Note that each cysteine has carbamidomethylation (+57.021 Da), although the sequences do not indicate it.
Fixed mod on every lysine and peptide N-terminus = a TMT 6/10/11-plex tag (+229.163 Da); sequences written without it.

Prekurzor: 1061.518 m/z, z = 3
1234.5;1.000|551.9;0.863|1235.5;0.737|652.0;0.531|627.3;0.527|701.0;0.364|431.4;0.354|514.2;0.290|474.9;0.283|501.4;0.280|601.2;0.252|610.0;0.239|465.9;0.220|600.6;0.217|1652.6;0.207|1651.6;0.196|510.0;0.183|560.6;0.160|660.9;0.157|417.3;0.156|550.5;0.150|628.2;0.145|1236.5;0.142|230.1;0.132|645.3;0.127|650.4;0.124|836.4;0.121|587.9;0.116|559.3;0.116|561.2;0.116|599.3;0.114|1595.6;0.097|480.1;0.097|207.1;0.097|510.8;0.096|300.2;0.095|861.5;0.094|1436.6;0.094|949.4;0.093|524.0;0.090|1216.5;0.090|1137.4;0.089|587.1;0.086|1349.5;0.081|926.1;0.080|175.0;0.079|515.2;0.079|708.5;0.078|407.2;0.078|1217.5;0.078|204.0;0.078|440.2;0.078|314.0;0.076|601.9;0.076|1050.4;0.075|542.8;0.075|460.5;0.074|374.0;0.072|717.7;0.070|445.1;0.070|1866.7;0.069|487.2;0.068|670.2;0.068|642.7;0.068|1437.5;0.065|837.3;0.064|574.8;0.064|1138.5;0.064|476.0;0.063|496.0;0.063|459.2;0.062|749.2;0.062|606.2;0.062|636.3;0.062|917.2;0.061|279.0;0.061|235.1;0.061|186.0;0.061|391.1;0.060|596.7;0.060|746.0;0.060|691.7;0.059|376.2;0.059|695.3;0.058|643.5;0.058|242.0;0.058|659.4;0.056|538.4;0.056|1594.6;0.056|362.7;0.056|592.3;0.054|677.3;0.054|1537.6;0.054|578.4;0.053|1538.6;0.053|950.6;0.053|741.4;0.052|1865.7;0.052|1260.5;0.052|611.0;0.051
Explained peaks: 175.0 y1 +R | 391.1 y3 +SE | 749.2 y7 | 836.4 y8 +S | 949.4 y9 +L | 1050.4 y10 +T | 1137.4 y11 +S | 1234.5 y12 +P | 1349.5 y13 +D | 1436.6 y14 +S | 1537.6 y15 +T | 1594.6 y16 +G | 1651.6 y17 +G | 1865.7 y19 +TL | 445.1 b2 +SQ | 645.3 b4 +SL | 440.2 b6++ +PH | 524.0 b7++ +S(ph) | 559.3 b8++ +A | 659.4 b10++ +TV | 374.0 y3-NH3 | 487.2 y4-NH3 | 1216.5 y12-H2O | 514.2 b3-H2O | 627.3 b4-H2O | 861.5 b6-H2O | 431.4 b6-H2O++ | 474.9 b7-H3PO4++ | 510.0 b8-H3PO4++ | 561.2 b9-H3PO4++ | 660.9 b11-H3PO4++ | 746.0 b13-H3PO4++ | 926.1 b17-H3PO4++ | 417.3 a2 | 610.0 b9++ or b10-H3PO4++ | 628.2 b4-H2O M+1 | 837.3 y8 M+1 | 950.6 y9 M+1 | 1138.5 y11 M+1 | 1235.5 y12 M+1 | 1437.5 y14 M+1 | 1538.6 y15 M+1 | 1652.6 y17 M+1 | 1866.7 y19 M+1
Best candidate: SQSLPHS(ph)ATVTLGGTSDPSTLSSSALSER
Probability: 60%
Other contenders: SQS(ph)LPHSATVTLGGTSDPSTLSSSALSER, 30%
The doubt is over which residue is modified.
From protein: TBC1 domain family member 22A (TBC1D22A, Q8WUA7)
Residues: 165-193
Species: Homo sapiens
Precursor neutral mass: 3181.532 Da

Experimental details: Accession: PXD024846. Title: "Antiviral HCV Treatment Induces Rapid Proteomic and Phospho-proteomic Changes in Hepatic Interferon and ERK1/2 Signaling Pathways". The sample comes from Homo sapiens. Sample details: material: liver biopsy; clinical group: chronic hepatitis C virus infection; treatment: before and after direct-acting antiviral therapy mixed in TMT plex. Instrument = Orbitrap Fusion. MS2 resolution: low (0.5 m/z tolerance).